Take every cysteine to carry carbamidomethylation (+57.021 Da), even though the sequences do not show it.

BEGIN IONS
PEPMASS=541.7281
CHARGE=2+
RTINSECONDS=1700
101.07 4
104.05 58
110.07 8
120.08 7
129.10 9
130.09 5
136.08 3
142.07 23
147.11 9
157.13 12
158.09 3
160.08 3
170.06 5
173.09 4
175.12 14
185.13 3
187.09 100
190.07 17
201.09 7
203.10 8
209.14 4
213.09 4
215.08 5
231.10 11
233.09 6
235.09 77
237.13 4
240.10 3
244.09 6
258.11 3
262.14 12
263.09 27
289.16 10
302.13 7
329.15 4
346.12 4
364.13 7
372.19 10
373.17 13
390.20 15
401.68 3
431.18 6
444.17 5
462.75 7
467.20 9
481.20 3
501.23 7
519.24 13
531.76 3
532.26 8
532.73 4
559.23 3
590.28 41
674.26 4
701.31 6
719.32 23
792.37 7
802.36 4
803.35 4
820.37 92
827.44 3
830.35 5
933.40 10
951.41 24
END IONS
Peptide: MMTEAEQDK
Assignment confidence: almost certain, 99%
Chemical formula: C42H71N11O18S2 | Theoretical neutral mass: 1081.4420 Da | Organism: Homo sapiens | Neutral mass: 1081.442 Da | Residues whose order the peaks leave open: none
Fragment assignments:
147.11  y1+
262.14  y2+
390.20  y3+
519.24  y4+
590.28  y5+
719.32  y6+
820.37  y7+
951.41  y8+
263.09  b2+
364.13  b3+
129.10  y1-H2O+
130.09  y1-NH3+
372.19  y3-H2O+
373.17  y3-NH3+
501.23  y4-H2O+
701.31  y6-H2O+
802.36  y7-H2O+
803.35  y7-NH3+
401.68  y7-H2O++
933.40  y8-H2O+
467.20  y8-H2O++
346.12  b3-H2O+
235.09  a2+
173.09  internal-EA-CO
201.09  internal-EA
203.10  internal-TE-CO
213.09  internal-TE-H2O
215.08  internal-MT-H2O
231.10  internal-TE
233.09  internal-MT
240.10  internal-EQ-H2O
244.09  internal-QD
258.11  internal-EQ
302.13  internal-TEA
329.15  internal-AEQ
431.18  internal-TEAE
444.17  internal-AEQD
101.07  immonium Q
104.05  immonium M

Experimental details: Sample from Homo sapiens. Conditions of this sample: material: colorectal tissue, microdissected cells (FFPE); clinical group: normal mucosa. How were the ions fragmented? By HCD.